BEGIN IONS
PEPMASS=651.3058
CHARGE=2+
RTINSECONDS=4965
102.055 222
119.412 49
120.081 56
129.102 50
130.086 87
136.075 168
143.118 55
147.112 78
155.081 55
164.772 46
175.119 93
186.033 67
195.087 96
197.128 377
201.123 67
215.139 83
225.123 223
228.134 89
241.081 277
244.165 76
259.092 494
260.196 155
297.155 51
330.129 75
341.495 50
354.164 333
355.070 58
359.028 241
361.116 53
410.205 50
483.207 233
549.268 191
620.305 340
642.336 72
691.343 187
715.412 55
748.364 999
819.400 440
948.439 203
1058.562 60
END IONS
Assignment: [Gln->pyro-Glu]-QIEEAGAAC[Carbamidomethyl]ELK
P(correct): 99%
Calculated monoisotopic mass: 1300.5969 Da
Ion assignments:
147.112  y1
260.196  y2
549.268  y4
620.305  y5
691.343  y6
748.364  y7
819.400  y8
410.205  y8(2+)
948.439  y9
225.123  b2
354.164  b3
483.207  b4
129.102  y1-H2O
130.086  y1-NH3
197.128  a2
241.081  internal EE-H2O
259.092  internal EE
330.129  internal EEA
361.116  internal AC[Carbamidomethyl]E
102.055  imm. E

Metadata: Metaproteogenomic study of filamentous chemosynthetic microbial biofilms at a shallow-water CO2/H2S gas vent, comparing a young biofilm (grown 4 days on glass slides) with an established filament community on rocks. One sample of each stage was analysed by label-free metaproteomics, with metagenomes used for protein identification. The sample: organism: microbial mat metagenome (Epsilon- and Gammaproteobacteria); material: filamentous microbial biofilm; setting: shallow-water marine gas vent, about 3 m depth; extract: total protein, Laemmli buffer and urea, in-gel trypsin digest; method: label-free nanoLC-MS/MS, C18, Q Exactive HF, data-dependent acquisition. Peptides were generated by digestion with trypsin.